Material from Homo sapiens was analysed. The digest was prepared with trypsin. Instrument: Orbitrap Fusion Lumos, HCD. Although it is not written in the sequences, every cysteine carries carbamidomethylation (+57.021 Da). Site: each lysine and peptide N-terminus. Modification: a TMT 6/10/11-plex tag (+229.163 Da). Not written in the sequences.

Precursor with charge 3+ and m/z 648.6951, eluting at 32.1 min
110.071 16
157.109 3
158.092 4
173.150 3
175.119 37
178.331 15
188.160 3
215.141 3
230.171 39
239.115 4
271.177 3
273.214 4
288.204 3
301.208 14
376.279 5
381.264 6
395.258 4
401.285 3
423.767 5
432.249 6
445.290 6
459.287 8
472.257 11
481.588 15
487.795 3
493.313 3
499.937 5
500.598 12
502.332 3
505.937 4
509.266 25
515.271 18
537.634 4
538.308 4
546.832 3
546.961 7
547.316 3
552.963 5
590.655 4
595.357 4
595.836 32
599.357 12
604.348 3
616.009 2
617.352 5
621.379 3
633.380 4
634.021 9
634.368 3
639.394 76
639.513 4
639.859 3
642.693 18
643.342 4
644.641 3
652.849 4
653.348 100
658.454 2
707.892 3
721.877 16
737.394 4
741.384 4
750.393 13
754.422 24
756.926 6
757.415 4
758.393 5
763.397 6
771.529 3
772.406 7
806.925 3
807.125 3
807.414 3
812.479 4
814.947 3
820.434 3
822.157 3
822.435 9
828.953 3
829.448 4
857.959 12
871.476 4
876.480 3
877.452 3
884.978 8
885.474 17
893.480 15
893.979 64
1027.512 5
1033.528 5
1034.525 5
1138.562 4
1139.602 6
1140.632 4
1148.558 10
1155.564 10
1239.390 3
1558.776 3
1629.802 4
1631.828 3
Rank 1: AMKGAGTDDHTLIR
Estimated probability: 0.99
Chemical formula: C77[13C]8H144N22[15N]2O25S
Monoisotopic mass: 1943.0664 Da
Error: -1.5 ppm
Assignments: imm(H) 110.07, y1-H2O 157.11, y1-NH3 158.09, y1 175.12, internal TL 215.14, intact tag 230.17, internal HT 239.12, y2-NH3 271.18, a1 273.21, y2 288.20, b1 301.21, b3²⁺ 395.26, y3 401.29, b4²⁺ 423.77, b2 432.25, b5²⁺ 459.29, b6²⁺ 487.80, y4 502.33, b8²⁺ 595.84, y5-H2O 621.38, y5 639.39, precursor-H2O³⁺ 642.69, b9²⁺ 653.35, b10²⁺ 721.88, y6-NH3 737.39, y6 754.42, y12²⁺ 756.93, b11-H2O²⁺ 763.40, b11²⁺ 772.41, b12-NH3²⁺ 820.43, y13²⁺ 822.44, b12²⁺ 828.95, b12²⁺ isotope 829.45, b13-H2O²⁺ 876.48, b13²⁺ 885.47, y9 1027.51, y11-NH3 1138.56, y11 1155.56